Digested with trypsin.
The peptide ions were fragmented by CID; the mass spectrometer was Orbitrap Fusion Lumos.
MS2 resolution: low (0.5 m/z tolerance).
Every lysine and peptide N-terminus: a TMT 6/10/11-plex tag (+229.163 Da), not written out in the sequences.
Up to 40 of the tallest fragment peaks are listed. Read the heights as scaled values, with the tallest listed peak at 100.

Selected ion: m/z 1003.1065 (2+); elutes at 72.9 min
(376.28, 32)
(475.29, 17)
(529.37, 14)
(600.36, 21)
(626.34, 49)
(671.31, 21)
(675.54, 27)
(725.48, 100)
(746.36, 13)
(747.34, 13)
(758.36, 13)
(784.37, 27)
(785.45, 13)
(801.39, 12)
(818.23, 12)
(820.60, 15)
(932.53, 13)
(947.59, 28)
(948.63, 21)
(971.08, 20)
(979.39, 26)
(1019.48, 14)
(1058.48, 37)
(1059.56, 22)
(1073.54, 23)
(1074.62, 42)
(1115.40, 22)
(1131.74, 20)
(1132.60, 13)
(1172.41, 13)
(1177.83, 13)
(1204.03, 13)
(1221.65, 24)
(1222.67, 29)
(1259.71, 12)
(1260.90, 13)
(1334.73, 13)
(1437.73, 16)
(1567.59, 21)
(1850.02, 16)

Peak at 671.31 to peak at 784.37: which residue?
Gap 113.06: leucine or isoleucine (L/I), residue mass 113.08.

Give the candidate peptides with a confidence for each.
ELQALYALQASIVK
Assignment confidence: 99%
Alternatives: nothing close

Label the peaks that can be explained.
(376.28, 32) y1
(475.29, 17) y2
(529.37, 14) n/a
(600.36, 21) b3
(626.34, 49) n/a
(671.31, 21) b4
(675.54, 27) y4
(725.48, 100) n/a
(746.36, 13) y5
(747.34, 13) n/a
(758.36, 13) n/a
(784.37, 27) b5
(785.45, 13) b5 M+1
(801.39, 12) n/a
(818.23, 12) n/a
(820.60, 15) n/a
(932.53, 13) n/a
(947.59, 28) b6
(948.63, 21) b6 M+1
(971.08, 20) n/a
(979.39, 26) n/a
(1019.48, 14) n/a
(1058.48, 37) y8
(1059.56, 22) y8 M+1
(1073.54, 23) n/a
(1074.62, 42) n/a
(1115.40, 22) n/a
(1131.74, 20) b8
(1132.60, 13) b8 M+1
(1172.41, 13) n/a
(1177.83, 13) n/a
(1204.03, 13) n/a
(1221.65, 24) y9
(1222.67, 29) n/a
(1259.71, 12) b9
(1260.90, 13) n/a
(1334.73, 13) y10
(1437.73, 16) n/a
(1567.59, 21) n/a
(1850.02, 16) n/a

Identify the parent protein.
Eukaryotic translation initiation factor 4 gamma 3 (EIF4G3, O43432), residues 1507 to 1520.